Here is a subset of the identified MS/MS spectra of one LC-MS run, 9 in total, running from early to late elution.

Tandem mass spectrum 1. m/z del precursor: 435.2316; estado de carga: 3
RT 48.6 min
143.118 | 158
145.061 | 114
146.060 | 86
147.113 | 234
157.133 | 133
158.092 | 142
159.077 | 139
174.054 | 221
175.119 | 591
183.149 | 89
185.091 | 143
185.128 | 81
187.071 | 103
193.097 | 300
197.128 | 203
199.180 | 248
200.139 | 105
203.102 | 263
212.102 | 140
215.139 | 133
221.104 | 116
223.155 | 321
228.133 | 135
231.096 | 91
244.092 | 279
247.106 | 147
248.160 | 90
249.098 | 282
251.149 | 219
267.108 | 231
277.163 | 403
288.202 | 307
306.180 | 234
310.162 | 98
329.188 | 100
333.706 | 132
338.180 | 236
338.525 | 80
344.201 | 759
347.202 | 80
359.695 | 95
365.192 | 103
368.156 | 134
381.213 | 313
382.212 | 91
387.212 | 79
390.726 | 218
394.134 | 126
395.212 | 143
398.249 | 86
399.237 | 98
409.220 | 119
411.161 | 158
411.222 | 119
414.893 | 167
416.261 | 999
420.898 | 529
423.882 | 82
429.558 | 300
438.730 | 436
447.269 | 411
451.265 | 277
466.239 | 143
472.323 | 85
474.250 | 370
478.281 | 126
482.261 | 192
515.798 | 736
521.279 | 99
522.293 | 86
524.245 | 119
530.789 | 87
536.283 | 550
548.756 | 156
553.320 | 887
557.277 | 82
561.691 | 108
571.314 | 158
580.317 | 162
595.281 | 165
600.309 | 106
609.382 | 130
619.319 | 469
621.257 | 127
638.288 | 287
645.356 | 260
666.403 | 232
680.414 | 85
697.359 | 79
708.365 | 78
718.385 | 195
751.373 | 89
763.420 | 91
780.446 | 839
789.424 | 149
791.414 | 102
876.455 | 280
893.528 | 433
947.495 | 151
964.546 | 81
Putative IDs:
1. (carb)-TEHINIHQLR (0.90)
Calculated mass: 1302.6793 Da; Explained intensity: 42%; Cleavages seen: 9 of 9; Protein match: Hematopoietic lineage cell-specific protein (HCLS1, P14317)
Peak assignments: y1 +R (175.12), y2 +L (288.20), y3 +Q (416.26), y4 +H (553.32), y4++ (277.16), y5 +I (666.40), y5++ (333.71), y6 +N (780.45), y6++ (390.73), y7 +I (893.53), y7++ (447.27), y8++ +H (515.80), y8+++ (344.20), y9++ +E (580.32), y9+++ (387.21), b1 +(carb)-T (145.06), b3 +EH (411.16), b4 +I (524.25), b5 +N (638.29), b6 +I (751.37), y1-NH3 (158.09), y3-H2O (398.25), y3-NH3 (399.24), y6-NH3 (763.42), y6-NH3++ (382.21), y9-H2O++ (571.31), b5-NH3 (621.26), prec-NH3+++ (429.56), int(HIN) (365.19)

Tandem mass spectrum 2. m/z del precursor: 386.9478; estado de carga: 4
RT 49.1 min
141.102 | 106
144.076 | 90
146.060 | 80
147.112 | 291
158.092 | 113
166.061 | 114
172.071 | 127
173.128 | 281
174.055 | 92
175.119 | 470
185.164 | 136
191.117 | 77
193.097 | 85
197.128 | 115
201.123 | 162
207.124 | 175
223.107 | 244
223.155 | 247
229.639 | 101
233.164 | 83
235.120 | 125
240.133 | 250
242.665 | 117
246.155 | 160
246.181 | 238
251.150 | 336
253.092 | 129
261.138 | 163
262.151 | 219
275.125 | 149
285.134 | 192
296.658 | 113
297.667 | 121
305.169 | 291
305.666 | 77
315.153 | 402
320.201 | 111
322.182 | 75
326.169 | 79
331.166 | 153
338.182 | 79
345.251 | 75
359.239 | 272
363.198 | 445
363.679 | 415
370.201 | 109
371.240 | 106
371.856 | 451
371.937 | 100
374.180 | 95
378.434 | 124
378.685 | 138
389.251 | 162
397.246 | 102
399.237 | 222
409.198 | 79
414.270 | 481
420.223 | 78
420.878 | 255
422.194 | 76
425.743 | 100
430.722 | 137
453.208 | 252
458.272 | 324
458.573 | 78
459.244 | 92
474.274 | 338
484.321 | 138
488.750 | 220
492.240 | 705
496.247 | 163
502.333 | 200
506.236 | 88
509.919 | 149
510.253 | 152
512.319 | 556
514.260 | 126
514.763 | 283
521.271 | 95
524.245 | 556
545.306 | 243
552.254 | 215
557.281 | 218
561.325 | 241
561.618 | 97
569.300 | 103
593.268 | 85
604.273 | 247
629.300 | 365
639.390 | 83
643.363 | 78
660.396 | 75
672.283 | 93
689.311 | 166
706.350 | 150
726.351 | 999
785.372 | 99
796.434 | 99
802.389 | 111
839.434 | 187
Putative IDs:
1. (carb)-QLFHHLPHETSR (0.99)
Calculated mass: 1543.7644 Da; Explained intensity: 33%; Cleavages seen: 11 of 11; Protein match: E3 SUMO-protein ligase RanBP2 (RANBP2, P49792)
Peak assignments: y1 +R (175.12), y2 +S (262.15), y3 +T (363.20), y4 +E (492.24), y5 +H (629.30), y5++ (315.15), y6 +P (726.35), y6++ (363.68), y7 +L (839.43), y7++ (420.22), y8++ +H (488.75), y8+++ (326.17), y9++ +H (557.28), y9+++ (371.86), y10+++ +F (420.88), y11+++ +L (458.57), b1 +(carb)-Q (172.07), y1-NH3 (158.09), b4-NH3 (552.25), b5-NH3 (689.31), a1 (144.08), int(FHH) (422.19)

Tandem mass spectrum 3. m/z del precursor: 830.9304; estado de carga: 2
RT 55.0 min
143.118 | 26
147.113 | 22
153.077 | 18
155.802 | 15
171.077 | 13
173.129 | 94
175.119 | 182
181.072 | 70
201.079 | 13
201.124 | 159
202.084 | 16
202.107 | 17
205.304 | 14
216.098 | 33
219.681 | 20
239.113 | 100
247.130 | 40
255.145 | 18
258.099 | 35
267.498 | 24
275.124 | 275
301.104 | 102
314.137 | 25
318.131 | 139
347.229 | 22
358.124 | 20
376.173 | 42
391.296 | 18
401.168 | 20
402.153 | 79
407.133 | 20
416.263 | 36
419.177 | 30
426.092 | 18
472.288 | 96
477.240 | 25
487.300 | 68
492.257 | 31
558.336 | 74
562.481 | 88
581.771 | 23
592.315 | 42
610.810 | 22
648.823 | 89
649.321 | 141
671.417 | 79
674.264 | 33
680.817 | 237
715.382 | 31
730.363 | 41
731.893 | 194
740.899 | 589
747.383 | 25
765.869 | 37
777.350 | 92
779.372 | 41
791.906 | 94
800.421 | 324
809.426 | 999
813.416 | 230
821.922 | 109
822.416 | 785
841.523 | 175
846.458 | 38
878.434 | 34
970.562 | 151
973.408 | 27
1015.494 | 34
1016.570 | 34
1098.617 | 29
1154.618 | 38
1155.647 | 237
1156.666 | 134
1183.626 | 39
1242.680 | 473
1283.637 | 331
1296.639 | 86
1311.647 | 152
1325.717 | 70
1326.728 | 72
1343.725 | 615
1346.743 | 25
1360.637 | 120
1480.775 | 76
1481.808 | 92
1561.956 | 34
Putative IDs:
1. (carb)-HHTSGQEGLLAAGALR (0.99)
Calculated mass: 1659.8441 Da; Explained intensity: 47%; Cleavages seen: 12 of 15; Protein match: Megakaryocyte-associated tyrosine-protein kinase (MATK, P42679)
Peak assignments: y1 +R (175.12), y4 +GAL (416.26), y5 +A (487.30), y6 +A (558.34), y7 +L (671.42), y9 +GL (841.52), y10 +E (970.56), y11 +Q (1098.62), y12 +G (1155.65), y13 +S (1242.68), y14 +T (1343.73), y15 +H (1480.78), y15++ (740.90), b1 +(carb)-H (181.07), b2 +H (318.13), b3 +T (419.18), y14-H2O (1325.72), y15-H2O++ (731.89), b3-H2O (401.17), b6-NH3 (674.26), b9-NH3 (973.41), a1 (153.08), prec-H2O++ (821.92), prec-NH3++ (822.42), int(HT) (239.11), y14-H2O iso1 (1326.73)

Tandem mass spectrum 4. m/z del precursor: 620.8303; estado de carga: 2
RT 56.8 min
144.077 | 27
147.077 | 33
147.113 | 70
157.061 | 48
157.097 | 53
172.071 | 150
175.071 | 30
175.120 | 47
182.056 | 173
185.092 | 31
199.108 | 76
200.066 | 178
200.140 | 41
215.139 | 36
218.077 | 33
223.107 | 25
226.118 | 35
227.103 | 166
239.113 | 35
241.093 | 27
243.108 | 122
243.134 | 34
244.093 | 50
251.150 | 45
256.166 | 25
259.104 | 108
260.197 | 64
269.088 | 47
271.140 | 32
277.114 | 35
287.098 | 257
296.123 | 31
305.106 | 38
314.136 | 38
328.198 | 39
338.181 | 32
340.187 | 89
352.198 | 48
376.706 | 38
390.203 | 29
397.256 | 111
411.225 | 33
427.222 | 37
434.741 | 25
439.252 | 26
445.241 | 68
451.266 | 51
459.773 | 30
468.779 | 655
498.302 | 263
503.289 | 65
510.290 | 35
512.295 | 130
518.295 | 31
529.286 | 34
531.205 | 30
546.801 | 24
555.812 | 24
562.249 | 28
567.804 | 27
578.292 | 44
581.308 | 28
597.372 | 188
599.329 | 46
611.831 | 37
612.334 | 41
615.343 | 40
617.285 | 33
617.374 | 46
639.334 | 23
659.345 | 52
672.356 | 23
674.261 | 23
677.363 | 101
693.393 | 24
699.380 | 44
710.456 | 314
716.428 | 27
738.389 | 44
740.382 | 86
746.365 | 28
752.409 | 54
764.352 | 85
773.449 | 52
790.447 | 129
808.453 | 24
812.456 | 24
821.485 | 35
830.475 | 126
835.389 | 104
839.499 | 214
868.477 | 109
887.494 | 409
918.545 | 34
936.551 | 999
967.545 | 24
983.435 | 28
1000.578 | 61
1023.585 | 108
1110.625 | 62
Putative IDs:
1. (carb)-SSSPELVTHLK (0.99)
Calculated mass: 1239.6459 Da; Explained intensity: 62%; Cleavages seen: 10 of 10; Protein match: Rho GTPase-activating protein 1 (ARHGAP1, Q07960)
Peak assignments: y1 +K (147.11), y2 +L (260.20), y3 +H (397.26), y4 +T (498.30), y5 +V (597.37), y6 +L (710.46), y7 +E (839.50), y8 +P (936.55), y8++ (468.78), y9 +S (1023.59), y9++ (512.30), y10 +S (1110.63), y10++ (555.81), b2 +(carb)-SS (218.08), b3 +S (305.11), b5 +PE (531.21), y7-H2O (821.49), y8-H2O (918.55), y8-H2O++ (459.77), y9-H2O++ (503.29), y10-H2O++ (546.80), b2-H2O (200.07), b3-H2O (287.10), a3 (277.11), prec-H2O++ (611.83), int(SS-CO) (147.08), int(SS-H2O) (157.06), int(SP-CO) (157.10), int(SS) (175.07), int(SP) (185.09), int(PE-CO) (199.11), int(EL-CO) (215.14), int(PE) (227.10), int(TH) (239.11), int(EL) (243.13), int(HL) (251.15), int(SPE-H2O) (296.12), int(SPE) (314.14), int(VTH) (338.18), int(PEL) (340.19), int(THL) (352.20), int(SPEL) (427.22), int(PELV) (439.25), int(LVTH) (451.27), int(PELVTH) (677.36), prec-H2O++ iso1 (612.33)

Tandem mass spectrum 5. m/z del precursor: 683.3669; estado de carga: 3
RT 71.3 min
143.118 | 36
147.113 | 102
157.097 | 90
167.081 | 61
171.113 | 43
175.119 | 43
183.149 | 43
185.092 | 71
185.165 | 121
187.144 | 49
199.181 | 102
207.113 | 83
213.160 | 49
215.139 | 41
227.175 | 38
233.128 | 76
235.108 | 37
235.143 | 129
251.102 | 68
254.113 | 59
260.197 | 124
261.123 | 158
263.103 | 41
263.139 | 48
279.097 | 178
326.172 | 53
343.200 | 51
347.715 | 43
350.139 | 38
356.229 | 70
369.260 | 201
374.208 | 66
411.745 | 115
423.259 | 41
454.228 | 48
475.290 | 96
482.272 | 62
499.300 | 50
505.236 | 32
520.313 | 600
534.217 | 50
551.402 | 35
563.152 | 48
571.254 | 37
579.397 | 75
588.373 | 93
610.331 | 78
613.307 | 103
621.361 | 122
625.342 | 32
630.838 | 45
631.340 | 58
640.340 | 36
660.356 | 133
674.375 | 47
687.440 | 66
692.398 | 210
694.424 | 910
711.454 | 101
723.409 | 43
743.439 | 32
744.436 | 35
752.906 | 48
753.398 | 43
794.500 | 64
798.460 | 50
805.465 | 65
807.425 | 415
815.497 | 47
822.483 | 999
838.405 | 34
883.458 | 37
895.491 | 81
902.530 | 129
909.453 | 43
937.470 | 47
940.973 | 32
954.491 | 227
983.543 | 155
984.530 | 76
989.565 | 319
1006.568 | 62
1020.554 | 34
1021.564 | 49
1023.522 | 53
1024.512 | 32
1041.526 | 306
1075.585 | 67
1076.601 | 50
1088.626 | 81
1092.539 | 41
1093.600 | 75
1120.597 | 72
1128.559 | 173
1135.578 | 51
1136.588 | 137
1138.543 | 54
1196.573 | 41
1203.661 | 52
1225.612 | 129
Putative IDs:
1. VIRPLDQPSSFDATPYIK via the M+1 peak (0.90)
Calculated mass: 2046.0786 Da; Explained intensity: 61%; Cleavages seen: 15 of 17; Protein match: Cullin-associated NEDD8-dissociated protein 1 (CAND1, Q86VP6)
Peak assignments: y1 +K (147.11), y2 +I (260.20), y3 +Y (423.26), y4 +P (520.31), y5 +T (621.36), y6 +A (692.40), y7 +D (807.43), y8 +F (954.49), y9 +S (1041.53), y10 +S (1128.56), y11 +P (1225.61), y11++ (613.31), b2 +VI (213.16), b3 +R (369.26), b5 +PL (579.40), b6 +D (694.42), b6++ (347.72), b7 +Q (822.48), b7++ (411.75), b9 +PS (1006.57), b10 +S (1093.60), y8-NH3 (937.47), y9-H2O (1023.52), y16-NH3++ (909.45), b10-H2O (1075.59), a2 (185.17), a5 (551.40), int(PS-CO) (157.10), int(PS-H2O) (167.08), int(PS) (185.09), int(SF-CO) (207.11), int(PY-CO) (233.13), int(SF) (235.11), int(PY) (261.12), int(FD) (263.10), int(PLD) (326.17), int(PYI) (374.21), int(PLDQ) (454.23), int(RPLD) (482.27), int(PSSFD) (534.22)

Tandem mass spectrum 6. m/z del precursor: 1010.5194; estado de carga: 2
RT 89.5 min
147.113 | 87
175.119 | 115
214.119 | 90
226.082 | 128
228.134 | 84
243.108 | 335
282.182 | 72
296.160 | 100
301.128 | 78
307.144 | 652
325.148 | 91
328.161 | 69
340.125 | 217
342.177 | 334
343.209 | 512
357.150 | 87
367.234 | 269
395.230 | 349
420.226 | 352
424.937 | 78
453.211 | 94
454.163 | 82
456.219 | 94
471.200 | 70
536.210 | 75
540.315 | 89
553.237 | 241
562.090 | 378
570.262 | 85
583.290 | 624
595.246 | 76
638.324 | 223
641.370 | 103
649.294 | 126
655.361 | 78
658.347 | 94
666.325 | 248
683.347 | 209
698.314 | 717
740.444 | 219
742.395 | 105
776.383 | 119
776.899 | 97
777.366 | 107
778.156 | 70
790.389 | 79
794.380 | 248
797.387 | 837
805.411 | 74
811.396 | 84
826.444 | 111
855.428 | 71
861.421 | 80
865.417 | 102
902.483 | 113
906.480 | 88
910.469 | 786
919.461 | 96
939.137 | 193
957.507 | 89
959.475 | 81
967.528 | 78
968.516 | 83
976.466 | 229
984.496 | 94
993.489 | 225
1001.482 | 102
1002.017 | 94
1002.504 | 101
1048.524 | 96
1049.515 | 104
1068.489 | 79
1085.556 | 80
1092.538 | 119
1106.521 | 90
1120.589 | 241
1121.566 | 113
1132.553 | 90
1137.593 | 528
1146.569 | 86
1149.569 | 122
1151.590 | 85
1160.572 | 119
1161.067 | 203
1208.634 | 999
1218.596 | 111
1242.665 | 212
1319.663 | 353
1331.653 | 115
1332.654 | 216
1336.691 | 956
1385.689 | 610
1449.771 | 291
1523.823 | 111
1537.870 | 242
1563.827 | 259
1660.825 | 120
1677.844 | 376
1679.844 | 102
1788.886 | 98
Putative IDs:
1. VNQNNLQAQVIVDYLC(cam)K via the M+1 peak (0.90)
Calculated mass: 2018.0255 Da; Explained intensity: 53%; Cleavages seen: 14 of 16; Protein match: FAST kinase domain-containing protein 5, mitochondrial (FASTKD5, Q7L8L6)
Peak assignments: y1 +K (147.11), y2 +C(cam) (307.14), y3 +L (420.23), y4 +Y (583.29), y5 +D (698.31), y6 +V (797.39), y7 +I (910.47), y9 +QV (1137.59), y10 +A (1208.63), y11 +Q (1336.69), y12 +L (1449.77), y13 +N (1563.83), y14 +N (1677.84), b2 +VN (214.12), b3 +Q (342.18), b4 +N (456.22), b5 +N (570.26), b6 +L (683.35), b7 +Q (811.40), y11-NH3 (1319.66), y14-NH3 (1660.83), y15-NH3 (1788.89), b3-NH3 (325.15), b5-NH3 (553.24), b6-NH3 (666.33), b7-NH3 (794.38), b8-NH3 (865.42), b10-NH3 (1092.54), int(NL) (228.13), int(NQ) (243.11), int(QAQ) (328.16), int(NQN) (357.15)

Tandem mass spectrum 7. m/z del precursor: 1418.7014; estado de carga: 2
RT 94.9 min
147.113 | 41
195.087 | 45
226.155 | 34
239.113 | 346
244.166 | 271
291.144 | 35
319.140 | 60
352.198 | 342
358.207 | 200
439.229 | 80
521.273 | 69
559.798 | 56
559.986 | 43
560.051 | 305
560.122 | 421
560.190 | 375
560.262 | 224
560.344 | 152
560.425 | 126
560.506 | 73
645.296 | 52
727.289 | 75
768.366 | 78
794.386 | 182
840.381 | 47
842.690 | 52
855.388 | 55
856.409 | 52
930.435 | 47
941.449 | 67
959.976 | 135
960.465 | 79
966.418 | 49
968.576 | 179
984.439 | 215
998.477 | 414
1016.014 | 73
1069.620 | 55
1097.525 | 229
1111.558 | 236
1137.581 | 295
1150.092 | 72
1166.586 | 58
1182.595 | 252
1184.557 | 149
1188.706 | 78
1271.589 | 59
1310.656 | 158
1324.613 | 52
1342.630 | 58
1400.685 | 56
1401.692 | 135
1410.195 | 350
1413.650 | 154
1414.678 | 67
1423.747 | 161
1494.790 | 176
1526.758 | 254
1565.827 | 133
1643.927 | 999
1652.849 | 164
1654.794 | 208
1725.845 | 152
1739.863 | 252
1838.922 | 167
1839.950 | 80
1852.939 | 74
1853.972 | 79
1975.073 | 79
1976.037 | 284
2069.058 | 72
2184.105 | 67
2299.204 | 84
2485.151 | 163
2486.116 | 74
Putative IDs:
1. THISSQNSELSSAALQALGFC(cam)LYNPK (0.99)
Calculated mass: 2835.3861 Da; Explained intensity: 52%; Cleavages seen: 21 of 25; Protein match: Telomere-associated protein RIF1 (RIF1, Q5UIP0)
Peak assignments: y1 +K (147.11), y2 +P (244.17), y3 +N (358.21), y4 +Y (521.27), y6 +C(cam)L (794.39), y7 +F (941.45), y8 +G (998.48), y9 +L (1111.56), y10 +A (1182.60), y11 +Q (1310.66), y12 +L (1423.75), y13 +A (1494.79), y14 +A (1565.83), y15 +S (1652.85), y16 +S (1739.86), y17 +L (1852.94), y19 +SE (2069.06), b2 +TH (239.11), b3 +I (352.20), b4 +S (439.23), b7 +SQN (768.37), b8 +S (855.39), b9 +E (984.44), b10 +L (1097.53), b11 +S (1184.56), b12 +S (1271.59), b13 +A (1342.63), b14 +A (1413.65), b15 +L (1526.76), b16 +Q (1654.79), b17 +A (1725.85), b18 +L (1838.92), y2-H2O (226.16), b9-H2O (966.42), b13-H2O (1324.61), prec-NH3++ (1410.20)

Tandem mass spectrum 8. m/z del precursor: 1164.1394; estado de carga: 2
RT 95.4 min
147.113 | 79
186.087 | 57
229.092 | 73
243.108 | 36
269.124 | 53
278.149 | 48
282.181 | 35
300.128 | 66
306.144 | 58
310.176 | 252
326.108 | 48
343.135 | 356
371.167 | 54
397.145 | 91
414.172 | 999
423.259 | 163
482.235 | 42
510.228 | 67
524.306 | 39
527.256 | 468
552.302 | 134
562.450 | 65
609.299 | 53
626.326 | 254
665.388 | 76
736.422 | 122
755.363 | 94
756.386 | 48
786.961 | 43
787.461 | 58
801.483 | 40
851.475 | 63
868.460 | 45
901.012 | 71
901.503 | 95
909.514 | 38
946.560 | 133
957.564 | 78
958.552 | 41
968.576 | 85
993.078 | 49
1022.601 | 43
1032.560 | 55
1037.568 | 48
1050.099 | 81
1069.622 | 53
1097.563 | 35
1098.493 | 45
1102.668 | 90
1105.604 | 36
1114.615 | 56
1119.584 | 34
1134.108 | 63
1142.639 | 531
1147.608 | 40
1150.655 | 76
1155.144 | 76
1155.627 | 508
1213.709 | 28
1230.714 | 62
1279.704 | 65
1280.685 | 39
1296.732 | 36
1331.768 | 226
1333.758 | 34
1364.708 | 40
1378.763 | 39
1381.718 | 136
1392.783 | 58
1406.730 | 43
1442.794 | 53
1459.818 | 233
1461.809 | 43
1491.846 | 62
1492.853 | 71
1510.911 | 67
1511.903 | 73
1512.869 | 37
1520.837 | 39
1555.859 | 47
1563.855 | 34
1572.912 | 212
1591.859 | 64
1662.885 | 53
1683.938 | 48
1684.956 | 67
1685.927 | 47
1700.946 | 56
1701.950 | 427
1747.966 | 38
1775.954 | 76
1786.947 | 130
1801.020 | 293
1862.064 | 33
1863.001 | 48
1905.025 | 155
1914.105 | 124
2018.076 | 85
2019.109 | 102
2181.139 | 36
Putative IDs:
1. (carb)-GQNALVELQTQRPIALELYK (0.99)
Calculated mass: 2326.2645 Da; Explained intensity: 71%; Cleavages seen: 17 of 19; Protein match: HBS1-like protein (HBS1L, Q9Y450)
Peak assignments: y1 +K (147.11), y2 +Y (310.18), y3 +L (423.26), y4 +E (552.30), y5 +L (665.39), y6 +A (736.42), y8 +PI (946.56), y9 +R (1102.67), y10 +Q (1230.71), y11 +T (1331.77), y12 +Q (1459.82), y13 +L (1572.91), y13++ (786.96), y14 +E (1701.95), y14++ (851.48), y15 +V (1801.02), y15++ (901.01), y16 +L (1914.11), y16++ (957.56), y17++ +A (993.08), y18++ +N (1050.10), b2 +(carb)-GQ (229.09), b3 +N (343.14), b4 +A (414.17), b5 +L (527.26), b6 +V (626.33), b7 +E (755.36), b8 +L (868.46), b10 +QT (1097.56), b12 +QR (1381.72), b14 +PI (1591.86), b15 +A (1662.89), b16 +L (1775.95), b17 +E (1905.03), b18 +L (2018.08), b19 +Y (2181.14), y10-NH3 (1213.71), y12-NH3 (1442.79), y13-NH3 (1555.86), y14-H2O (1683.94), y19-NH3++ (1105.60), b3-NH3 (326.11), b4-NH3 (397.15), b5-NH3 (510.23), b6-NH3 (609.30), b12-NH3 (1364.71), a14 (1563.86), prec-H2O++ (1155.14), prec-NH3++ (1155.63), int(NA) (186.09), int(QN) (243.11), int(PIA) (282.18), int(PIALE) (524.31), y13++ iso1 (787.46)

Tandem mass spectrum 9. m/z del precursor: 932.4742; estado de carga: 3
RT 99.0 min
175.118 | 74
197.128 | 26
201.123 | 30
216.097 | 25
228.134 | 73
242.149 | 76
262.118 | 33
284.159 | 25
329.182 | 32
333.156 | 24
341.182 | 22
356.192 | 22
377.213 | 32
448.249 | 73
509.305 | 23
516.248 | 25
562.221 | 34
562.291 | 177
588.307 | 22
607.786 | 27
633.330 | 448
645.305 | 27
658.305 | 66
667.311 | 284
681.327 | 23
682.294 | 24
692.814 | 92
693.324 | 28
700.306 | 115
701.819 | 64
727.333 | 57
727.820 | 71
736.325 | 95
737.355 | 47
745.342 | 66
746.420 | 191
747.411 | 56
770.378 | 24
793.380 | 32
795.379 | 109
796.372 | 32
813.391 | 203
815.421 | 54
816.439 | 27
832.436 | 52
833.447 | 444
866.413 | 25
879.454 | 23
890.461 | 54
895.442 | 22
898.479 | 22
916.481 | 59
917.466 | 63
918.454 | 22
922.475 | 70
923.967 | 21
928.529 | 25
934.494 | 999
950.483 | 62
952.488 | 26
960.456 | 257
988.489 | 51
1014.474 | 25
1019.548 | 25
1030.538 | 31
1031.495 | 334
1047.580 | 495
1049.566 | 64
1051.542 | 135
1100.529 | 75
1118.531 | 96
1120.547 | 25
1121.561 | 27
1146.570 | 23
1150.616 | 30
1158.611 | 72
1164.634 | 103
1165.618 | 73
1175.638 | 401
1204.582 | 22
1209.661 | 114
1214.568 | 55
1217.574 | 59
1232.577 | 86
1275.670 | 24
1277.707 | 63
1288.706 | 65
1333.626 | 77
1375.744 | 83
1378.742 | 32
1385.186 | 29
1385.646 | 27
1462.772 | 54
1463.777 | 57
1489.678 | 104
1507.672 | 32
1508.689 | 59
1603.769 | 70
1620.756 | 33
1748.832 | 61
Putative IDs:
1. (carb)-FAAEHTIFASNTSSLQITSIANATTR (0.99)
Calculated mass: 2794.3886 Da; Explained intensity: 73%; Cleavages seen: 21 of 25; Protein match: Hydroxyacyl-coenzyme A dehydrogenase, mitochondrial (HADH, Q16836)
Peak assignments: y1 +R (175.12), y3 +TT (377.21), y4 +A (448.25), y5 +N (562.29), y6 +A (633.33), y7 +I (746.42), y8 +S (833.45), y9 +T (934.49), y10 +I (1047.58), y11 +Q (1175.64), y12 +L (1288.71), y13 +S (1375.74), y14 +S (1462.77), b2 +(carb)-FA (262.12), b3 +A (333.16), b6 +EHT (700.31), b7 +I (813.39), b8 +F (960.46), b9 +A (1031.50), b9++ (516.25), b10 +S (1118.53), b11 +N (1232.58), b12 +T (1333.63), b12++ (667.31), b14 +SS (1507.67), b15 +L (1620.76), b16 +Q (1748.83), y9-H2O (916.48), y9-NH3 (917.47), y10-NH3 (1030.54), y11-NH3 (1158.61), b6-H2O (682.29), b7-H2O (795.38), b10-H2O (1100.53), b11-H2O (1214.57), b11-H2O++ (607.79), b12-H2O++ (658.31), b13-H2O++ (701.82), b14-H2O (1489.68), b14-H2O++ (745.34), b15-NH3 (1603.77), b16-NH3++ (866.41), int(SL) (201.12), int(NT) (216.10), int(LQ) (242.15), int(SLQ) (329.18), y14 iso1 (1463.78)

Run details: The sample was prepared from Homo sapiens. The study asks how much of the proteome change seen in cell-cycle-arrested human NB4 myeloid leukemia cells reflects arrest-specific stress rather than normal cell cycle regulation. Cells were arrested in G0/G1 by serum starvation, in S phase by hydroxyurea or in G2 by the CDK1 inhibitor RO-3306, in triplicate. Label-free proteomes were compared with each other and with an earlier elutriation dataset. Conditions of this sample: strain: NB4; material: cells; medium: RPMI-1640; method: label-free nanoLC-MS/MS, Q Exactive, Top10 HCD. Digested with trypsin. MS/MS fragmentation: HCD.